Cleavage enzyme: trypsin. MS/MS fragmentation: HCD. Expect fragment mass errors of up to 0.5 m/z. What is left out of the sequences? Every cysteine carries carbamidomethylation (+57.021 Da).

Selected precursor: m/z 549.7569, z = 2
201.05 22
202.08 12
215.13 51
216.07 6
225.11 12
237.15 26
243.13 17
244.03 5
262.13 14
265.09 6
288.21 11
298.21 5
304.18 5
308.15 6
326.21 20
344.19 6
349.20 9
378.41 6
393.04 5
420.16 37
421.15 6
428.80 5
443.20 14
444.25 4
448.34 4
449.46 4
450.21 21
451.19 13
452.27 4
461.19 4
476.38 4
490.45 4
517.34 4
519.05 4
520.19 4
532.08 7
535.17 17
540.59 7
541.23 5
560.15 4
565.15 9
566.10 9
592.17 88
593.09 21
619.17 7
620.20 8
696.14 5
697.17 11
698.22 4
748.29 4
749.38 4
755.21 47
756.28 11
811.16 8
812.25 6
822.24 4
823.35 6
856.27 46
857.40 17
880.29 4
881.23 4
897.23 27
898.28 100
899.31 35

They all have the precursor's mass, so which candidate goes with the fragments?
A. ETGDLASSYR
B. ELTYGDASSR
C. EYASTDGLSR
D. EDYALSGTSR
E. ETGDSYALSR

Option B, ELTYGDASSR.

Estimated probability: 99%
Ion assignments:
215.13 a2
225.11 b2-H2O
243.13 b2
262.13 y2
326.21 b3-H2O
344.19 b3
349.20 y3
420.16 y4
421.15 y4 isotope
535.17 y5
592.17 y6
593.09 y6 isotope
755.21 y7
756.28 y7 isotope
856.27 y8
857.40 y8 isotope